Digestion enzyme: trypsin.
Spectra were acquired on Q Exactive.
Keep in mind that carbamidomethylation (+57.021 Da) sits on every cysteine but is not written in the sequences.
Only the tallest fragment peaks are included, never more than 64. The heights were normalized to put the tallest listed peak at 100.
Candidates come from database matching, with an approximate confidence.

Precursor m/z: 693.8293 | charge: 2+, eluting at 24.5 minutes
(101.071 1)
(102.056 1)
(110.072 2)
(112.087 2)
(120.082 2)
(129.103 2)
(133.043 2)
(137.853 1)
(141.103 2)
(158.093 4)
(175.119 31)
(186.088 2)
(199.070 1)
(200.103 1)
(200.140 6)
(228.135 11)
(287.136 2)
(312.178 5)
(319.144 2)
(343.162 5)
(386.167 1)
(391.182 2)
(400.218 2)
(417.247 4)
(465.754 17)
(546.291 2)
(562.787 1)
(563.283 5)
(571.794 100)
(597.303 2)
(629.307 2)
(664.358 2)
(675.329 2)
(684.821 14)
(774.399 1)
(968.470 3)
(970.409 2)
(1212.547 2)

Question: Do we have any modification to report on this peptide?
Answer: Nope.

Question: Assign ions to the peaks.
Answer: 175.12 [y1+ +R], 417.25 [y3+ +LE], 546.29 [y4+ +E], 675.33 [y5+ +E], 774.40 [y6+ +V], 465.75 [y7++ +R], 571.79 [y9++ +PD], 629.31 [y10++ +D], 970.41 [b8+], 1212.55 [b10+ +LE], 158.09 [y1-NH3+], 287.14 [y2-NH3+], 400.22 [y3-NH3+], 562.79 [y9-H2O++], 563.28 [y9-NH3++], 102.06 [a1+], 684.82 [p-H2O++], 597.30 [int. PDRVE], 112.09 [immonium R-NH3]

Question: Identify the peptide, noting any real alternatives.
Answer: EDPDRVEELER
Confidence: near certain
Runners-up: none

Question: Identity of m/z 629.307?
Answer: The identity of the m/z 629.307 peak is y10++: the last 10 residues (DPDRVEELER), charge 2+.

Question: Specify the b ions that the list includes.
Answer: b8 and b10.